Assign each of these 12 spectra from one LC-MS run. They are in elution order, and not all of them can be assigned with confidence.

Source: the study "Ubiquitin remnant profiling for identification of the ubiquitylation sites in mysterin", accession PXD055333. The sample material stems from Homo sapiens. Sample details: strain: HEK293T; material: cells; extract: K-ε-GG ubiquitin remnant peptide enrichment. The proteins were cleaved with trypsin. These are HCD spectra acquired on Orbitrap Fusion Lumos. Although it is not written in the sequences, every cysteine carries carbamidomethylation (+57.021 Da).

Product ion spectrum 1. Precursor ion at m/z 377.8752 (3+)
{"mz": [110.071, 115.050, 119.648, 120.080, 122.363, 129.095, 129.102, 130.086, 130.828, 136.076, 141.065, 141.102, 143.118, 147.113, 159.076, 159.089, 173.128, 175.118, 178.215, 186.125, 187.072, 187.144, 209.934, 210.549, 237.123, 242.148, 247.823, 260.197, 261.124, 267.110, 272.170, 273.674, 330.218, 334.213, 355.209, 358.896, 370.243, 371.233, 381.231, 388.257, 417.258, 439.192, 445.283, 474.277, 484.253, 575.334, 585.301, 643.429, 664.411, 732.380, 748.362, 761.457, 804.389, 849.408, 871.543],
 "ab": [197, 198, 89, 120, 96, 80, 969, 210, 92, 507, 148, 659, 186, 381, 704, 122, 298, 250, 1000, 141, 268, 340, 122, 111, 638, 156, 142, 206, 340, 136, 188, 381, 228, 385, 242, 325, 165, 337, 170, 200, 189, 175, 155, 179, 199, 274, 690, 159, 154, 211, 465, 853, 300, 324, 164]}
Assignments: nothing assigned
Candidates, best first: not identified
Precursor neutral mass: 1130.604 Da

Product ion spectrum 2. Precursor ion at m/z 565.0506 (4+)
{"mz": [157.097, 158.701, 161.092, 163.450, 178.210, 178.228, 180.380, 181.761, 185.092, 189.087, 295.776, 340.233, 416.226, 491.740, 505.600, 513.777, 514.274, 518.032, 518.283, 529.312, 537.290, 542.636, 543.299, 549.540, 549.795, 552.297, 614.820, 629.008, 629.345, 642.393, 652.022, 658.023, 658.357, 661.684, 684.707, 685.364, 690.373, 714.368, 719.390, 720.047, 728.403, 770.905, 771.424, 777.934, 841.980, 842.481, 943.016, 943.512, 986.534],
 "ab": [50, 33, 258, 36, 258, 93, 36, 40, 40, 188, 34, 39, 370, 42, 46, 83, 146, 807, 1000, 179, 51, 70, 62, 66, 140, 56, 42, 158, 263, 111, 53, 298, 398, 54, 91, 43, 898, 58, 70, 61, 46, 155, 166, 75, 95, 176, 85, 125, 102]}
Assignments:
| m/z | ion |
|---|---|
| 416.226 | y4 |
| 529.312 | y5 |
| 642.393 | y6 |
| 771.424 | y7 |
| 842.481 | y8 |
| 543.299 | y10^2 |
| 728.403 | y12^2 |
| 777.934 | y13^2 |
| 841.980 | y14^2 |
| 943.016 | y16^2 |
| 629.008 | y16^3 |
| 986.534 | y17^2 |
| 658.023 | y17^3 |
| 690.373 | y18^3 |
| 518.032 | y18^4 |
| 719.390 | y19^3 |
| 189.087 | b2 |
| 161.092 | a2 |
| 157.097 | SP-CO internal |
| 185.092 | SP internal |
| 518.283 | y18^4 isotope |
| 629.345 | y16^3 isotope |
| 658.357 | y17^3 isotope |
| 943.512 | y16^2 isotope |
Candidates, best first:
- TSPSSDKVQK[GG]DKAELISGPR 0.65
- TSPSSDKVQKDK[GG]AELISGPR 0.30
Localization is not certain.
Precursor neutral mass: 2256.173 Da

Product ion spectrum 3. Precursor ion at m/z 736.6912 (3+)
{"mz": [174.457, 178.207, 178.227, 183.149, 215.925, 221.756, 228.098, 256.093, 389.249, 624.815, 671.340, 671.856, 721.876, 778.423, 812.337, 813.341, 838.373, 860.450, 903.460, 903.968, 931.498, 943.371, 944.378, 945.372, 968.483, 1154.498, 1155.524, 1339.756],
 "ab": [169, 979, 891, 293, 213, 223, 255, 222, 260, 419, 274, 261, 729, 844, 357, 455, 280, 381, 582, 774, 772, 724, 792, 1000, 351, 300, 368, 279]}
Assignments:
| m/z | ion |
|---|---|
| 389.249 | y2 |
| 931.498 | y7 |
| 671.340 | y11^2 |
| 721.876 | y12^2 |
| 778.423 | y13^2 |
| 903.460 | y15^2 |
| 256.093 | b3-H2O |
| 903.968 | y15^2 isotope |
Candidates, best first:
- DGTESYLTVSSHPNSLMK[GG]K 0.70
- DGTESYLTVSSHPNSLMKK[GG] 0.20
Localization is not certain.
Precursor neutral mass: 2207.052 Da

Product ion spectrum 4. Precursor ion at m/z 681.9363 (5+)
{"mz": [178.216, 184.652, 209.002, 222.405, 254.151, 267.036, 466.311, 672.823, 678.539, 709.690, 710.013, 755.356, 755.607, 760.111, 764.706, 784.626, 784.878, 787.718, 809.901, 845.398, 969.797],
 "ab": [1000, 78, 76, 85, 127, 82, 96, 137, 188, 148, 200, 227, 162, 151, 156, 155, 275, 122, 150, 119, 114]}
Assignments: nothing assigned
Candidates, best first: none found
Precursor neutral mass: 3404.645 Da

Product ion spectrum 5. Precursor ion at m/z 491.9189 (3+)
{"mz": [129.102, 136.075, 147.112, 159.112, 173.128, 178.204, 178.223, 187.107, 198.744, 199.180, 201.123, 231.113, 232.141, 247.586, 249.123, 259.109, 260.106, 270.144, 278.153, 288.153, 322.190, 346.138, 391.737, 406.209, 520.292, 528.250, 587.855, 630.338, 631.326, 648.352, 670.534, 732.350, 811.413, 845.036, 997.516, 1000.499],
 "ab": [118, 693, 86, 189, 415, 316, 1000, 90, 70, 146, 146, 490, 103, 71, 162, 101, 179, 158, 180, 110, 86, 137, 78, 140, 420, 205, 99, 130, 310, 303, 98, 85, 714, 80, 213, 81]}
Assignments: nothing assigned
Candidates, best first: none found
Precursor neutral mass: 1472.735 Da

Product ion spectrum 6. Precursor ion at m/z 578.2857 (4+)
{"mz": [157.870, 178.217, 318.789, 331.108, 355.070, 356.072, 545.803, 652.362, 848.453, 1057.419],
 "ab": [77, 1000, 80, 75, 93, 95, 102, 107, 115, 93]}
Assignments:
| m/z | ion |
|---|---|
| 848.453 | y8 |
| 545.803 | y9^2 |
Candidates, best first:
- AVTNHSVYCSTK[GG]GALDMLTK 0.60
Precursor neutral mass: 2309.114 Da

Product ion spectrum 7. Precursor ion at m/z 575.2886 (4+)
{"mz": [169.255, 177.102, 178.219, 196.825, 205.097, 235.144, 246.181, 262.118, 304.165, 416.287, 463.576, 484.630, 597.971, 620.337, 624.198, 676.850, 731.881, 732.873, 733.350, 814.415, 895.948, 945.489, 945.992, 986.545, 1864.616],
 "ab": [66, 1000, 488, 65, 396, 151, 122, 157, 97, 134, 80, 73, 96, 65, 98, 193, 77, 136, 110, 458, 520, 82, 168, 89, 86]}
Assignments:
| m/z | ion |
|---|---|
| 246.181 | y2 |
| 416.287 | y4 |
| 676.850 | y12^2 |
| 814.415 | y14^2 |
| 895.948 | y15^2 |
| 945.489 | y16^2 |
| 205.097 | b2 |
| 262.118 | b3 |
| 731.881 | y13-H2O^2 |
| 177.102 | a2 |
| 304.165 | GFV internal |
| 945.992 | y16^2 isotope |
Candidates, best first:
- GFGFVYFQNHDAADK[GG]AAVVK 0.90
Precursor neutral mass: 2297.125 Da

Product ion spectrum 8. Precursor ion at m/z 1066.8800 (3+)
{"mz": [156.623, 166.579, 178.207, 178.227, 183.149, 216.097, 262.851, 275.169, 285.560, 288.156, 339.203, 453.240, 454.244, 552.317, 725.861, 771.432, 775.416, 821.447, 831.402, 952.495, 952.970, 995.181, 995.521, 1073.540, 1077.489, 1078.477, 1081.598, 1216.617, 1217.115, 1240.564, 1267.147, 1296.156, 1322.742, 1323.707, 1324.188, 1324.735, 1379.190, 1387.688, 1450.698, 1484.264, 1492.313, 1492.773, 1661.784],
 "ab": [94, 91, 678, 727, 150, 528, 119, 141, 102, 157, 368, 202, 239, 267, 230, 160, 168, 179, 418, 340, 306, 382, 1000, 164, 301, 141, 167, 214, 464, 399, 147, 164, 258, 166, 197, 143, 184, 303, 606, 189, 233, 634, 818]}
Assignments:
| m/z | ion |
|---|---|
| 275.169 | y2 |
| 1077.489 | y9 |
| 1240.564 | y10 |
| 1450.698 | y12 |
| 725.861 | y12^2 |
| 1661.784 | y14 |
| 831.402 | y14^2 |
| 1216.617 | y20^2 |
| 995.181 | y25^3 |
| 216.097 | b2 |
| 288.156 | VST internal |
| 339.203 | QPL internal |
| 552.317 | PLQNV internal |
| 995.521 | y25^3 isotope |
| 1217.115 | y20^2 isotope |
Candidates, best first:
- SQPLQNVSTVLQK[GG]PNPLYNQNTDMVQK 0.90
Precursor neutral mass: 3197.618 Da

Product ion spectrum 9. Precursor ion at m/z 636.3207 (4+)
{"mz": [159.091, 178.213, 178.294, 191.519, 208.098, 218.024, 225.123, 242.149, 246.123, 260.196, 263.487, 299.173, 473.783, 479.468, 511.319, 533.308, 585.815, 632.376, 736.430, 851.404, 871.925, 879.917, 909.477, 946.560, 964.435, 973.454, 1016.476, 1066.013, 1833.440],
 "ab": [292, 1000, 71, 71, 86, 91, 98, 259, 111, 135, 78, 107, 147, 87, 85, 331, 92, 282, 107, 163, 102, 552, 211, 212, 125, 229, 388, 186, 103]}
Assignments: nothing assigned
Candidates, best first: not identified
Precursor neutral mass: 2541.254 Da

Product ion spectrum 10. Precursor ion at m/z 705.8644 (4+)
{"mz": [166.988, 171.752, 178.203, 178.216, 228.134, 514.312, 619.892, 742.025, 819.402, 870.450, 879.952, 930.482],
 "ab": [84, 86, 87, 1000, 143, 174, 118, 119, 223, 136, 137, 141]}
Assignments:
| m/z | ion |
|---|---|
| 819.402 | y7 |
| 930.482 | y15^2 |
| 228.134 | b2 |
Candidates, best first:
- QVYVDKVEK[GG]MQQALVQLQAACEK 0.35
- QVYVDK[GG]VEKMQQALVQLQAACEK 0.25
Localization is not certain.
Precursor neutral mass: 2819.428 Da

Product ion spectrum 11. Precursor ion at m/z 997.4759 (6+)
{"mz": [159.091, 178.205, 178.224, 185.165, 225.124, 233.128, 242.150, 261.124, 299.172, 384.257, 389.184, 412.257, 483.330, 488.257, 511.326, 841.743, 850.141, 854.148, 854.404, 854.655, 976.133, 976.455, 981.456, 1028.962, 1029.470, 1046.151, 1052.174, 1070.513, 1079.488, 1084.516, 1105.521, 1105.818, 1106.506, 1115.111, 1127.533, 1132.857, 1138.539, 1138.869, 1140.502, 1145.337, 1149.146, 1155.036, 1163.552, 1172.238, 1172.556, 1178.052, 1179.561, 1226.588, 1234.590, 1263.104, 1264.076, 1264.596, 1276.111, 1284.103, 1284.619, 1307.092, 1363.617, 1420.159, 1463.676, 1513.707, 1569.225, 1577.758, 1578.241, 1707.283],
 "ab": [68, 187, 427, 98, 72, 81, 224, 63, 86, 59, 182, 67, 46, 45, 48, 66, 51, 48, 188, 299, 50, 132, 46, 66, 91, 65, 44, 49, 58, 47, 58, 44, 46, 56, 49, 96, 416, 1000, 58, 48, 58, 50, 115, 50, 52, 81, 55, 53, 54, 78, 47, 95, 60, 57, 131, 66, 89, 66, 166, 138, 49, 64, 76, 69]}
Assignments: nothing assigned
Candidates, best first: unknown
Precursor neutral mass: 5978.812 Da

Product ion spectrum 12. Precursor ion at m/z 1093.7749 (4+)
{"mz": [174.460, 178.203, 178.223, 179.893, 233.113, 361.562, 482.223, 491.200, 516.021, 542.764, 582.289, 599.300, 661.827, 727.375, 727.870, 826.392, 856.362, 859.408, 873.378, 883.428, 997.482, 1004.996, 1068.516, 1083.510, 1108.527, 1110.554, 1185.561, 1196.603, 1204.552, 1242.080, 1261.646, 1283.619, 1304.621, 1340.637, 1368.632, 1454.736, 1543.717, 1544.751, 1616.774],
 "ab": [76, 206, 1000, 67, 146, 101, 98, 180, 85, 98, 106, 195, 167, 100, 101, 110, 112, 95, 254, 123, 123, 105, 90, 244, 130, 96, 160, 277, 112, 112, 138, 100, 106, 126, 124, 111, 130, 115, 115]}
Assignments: nothing assigned
Candidates, best first: unassigned
Precursor neutral mass: 4371.070 Da